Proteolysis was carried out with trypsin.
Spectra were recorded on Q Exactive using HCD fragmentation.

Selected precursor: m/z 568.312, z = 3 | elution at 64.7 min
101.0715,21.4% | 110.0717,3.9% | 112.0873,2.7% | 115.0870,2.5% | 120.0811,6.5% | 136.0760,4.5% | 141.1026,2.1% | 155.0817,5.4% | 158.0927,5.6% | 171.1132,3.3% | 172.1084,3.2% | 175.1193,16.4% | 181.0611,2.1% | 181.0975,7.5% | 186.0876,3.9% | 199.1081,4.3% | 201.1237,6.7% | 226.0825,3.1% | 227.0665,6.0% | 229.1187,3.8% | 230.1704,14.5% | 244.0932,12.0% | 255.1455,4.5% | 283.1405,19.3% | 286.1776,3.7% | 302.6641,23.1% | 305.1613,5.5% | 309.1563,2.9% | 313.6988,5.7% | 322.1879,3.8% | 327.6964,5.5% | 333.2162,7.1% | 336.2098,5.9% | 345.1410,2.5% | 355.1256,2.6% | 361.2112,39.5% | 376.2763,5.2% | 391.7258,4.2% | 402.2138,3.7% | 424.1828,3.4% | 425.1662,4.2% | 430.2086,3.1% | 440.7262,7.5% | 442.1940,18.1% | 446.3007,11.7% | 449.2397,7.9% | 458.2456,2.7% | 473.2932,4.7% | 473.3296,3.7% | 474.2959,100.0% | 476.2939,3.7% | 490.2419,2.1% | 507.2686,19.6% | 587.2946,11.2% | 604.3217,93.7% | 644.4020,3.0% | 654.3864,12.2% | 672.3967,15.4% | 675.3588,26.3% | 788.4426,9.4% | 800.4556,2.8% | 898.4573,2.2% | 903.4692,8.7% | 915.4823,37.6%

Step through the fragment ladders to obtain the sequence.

Precursor neutral mass is 1701.914 Da (m/z 568.312, charge state 3+).

y ions, from the C-terminus, starting at water plus a proton (19.018):
y1 175.1193: +156.1015 = R
y2 322.1879: +147.0686 = F
y4 507.2686: +185.0807 = a gap that may be A + N, or G + Q (this step gives no order)
y5 604.3217: +97.0531 = P
y6 675.3588: +71.0371 = A
y7 788.4426: +113.0838 = L/I
y8 903.4692: +115.0266 = D
Final y -> MH+: 799.45 = a gap, not read here

b series | from N-terminus | start H+ (1.007):
b1 361.2112: +360.2039 = M with the terminal +229.16
b2 474.2959: +113.0847 = L/I
b4 672.3967: +198.1008 = a gap that may be P + T (this step gives no order)
b5 800.4556: +128.0589 = Q
b6 915.4823: +115.0267 = D

Combined: [TMT6plex]-ML[198.1008 Da]QDLAP[185.0807 Da]FR. These steps give only the mass of each gap. Leu and Ile weigh the same, so both are written L.

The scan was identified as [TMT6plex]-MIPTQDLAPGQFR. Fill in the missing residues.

PT weighs 198.100, for the gap of 198.1008.
GQ weighs 185.080, for the gap of 185.0807.
Total: 1701.908 Da calculated, 1701.914 Da from the precursor.

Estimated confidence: 0.99
Peak labels: Q immonium 101.0715 | R-17 immonium 112.0873 | F immonium 120.0811 | internal-PG 155.0817 | y1-17 158.0927 | internal-PT-28 171.1132 | y1 175.1193 | internal-PT-18 181.0975 | internal-GQ 186.0876 | internal-PT 199.1081 | internal-DL-28 201.1237 | internal-DL 229.1187 | cleaved tag 230.1704 | internal-QD 244.0932 | internal-PGQ 283.1405 | y5^2+ 302.6641 | y2-17 305.1613 | y2 322.1879 | a1 333.2162 | internal-TQD 345.1410 | b1 361.2112 | internal-PGQF 430.2086 | internal-PTQD 442.1940 | a2 446.3007 | b2 474.2959 | y4-17 490.2419 | y4 507.2686 | y5-17 587.2946 | y5 604.3217 | a4 644.4020 | b4-18 654.3864 | b4 672.3967 | y6 675.3588 | y7 788.4426 | b5 800.4556 | b6-17 898.4573 | y8 903.4692 | b6 915.4823